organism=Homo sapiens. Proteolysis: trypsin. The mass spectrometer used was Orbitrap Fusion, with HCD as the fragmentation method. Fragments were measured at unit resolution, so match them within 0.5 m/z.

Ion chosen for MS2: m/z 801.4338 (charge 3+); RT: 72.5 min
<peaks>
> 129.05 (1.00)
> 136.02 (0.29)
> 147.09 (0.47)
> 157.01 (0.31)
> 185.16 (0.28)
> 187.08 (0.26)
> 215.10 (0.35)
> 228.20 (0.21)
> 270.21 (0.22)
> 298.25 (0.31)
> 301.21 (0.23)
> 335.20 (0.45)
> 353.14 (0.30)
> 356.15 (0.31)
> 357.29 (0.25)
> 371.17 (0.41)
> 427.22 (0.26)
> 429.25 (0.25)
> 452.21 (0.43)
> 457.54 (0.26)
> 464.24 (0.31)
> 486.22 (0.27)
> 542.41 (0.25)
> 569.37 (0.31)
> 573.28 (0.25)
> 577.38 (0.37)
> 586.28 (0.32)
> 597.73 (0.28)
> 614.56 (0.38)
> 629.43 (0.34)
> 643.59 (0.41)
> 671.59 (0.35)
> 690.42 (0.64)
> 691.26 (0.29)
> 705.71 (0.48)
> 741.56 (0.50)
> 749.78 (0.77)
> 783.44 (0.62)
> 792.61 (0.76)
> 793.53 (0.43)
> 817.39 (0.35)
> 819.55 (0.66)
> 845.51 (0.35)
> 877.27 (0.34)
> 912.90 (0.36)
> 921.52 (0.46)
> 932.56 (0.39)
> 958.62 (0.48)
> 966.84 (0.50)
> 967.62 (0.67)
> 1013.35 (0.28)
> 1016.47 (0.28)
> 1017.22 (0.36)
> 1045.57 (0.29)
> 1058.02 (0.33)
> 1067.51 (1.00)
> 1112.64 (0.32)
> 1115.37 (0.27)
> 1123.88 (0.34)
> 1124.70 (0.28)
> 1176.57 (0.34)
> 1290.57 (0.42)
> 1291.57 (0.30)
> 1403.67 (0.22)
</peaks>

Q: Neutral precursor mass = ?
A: Multiplying (m/z − 1.00728) by 3 gives a neutral mass of 2401.280 Da.

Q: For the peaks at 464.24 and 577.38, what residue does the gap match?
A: The gap equals 113.14 and corresponds to leucine or isoleucine (L/I), which has a residue mass of 113.08.

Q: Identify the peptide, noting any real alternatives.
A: GVITVKDGKTLNDELEIIEGMK
Probability: 99%
Competing matches: none found

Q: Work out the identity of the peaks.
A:
ion	m/z
y1	147.09
y3	335.20
y4	464.24
y5	577.38
y6	690.42
y7	819.55
y8	932.56
y10	1176.57
y11	1290.57
y12	1403.67
y14^2+	817.39
y15^2+	845.51
y17^2+	966.84
y18^2+	1016.47
y19^2+	1067.51
y20^2+	1123.88
y20^3+	749.78
b2	157.01
b3	270.21
b4	371.17
b11	1112.64
b13^2+	671.59
b15^2+	792.61
a2 or y1-H2O	129.05
y6 M+1	691.26
y11 M+1	1291.57

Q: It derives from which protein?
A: 60 kDa heat shock protein, mitochondrial (HSPD1, P10809), residues 197 to 218.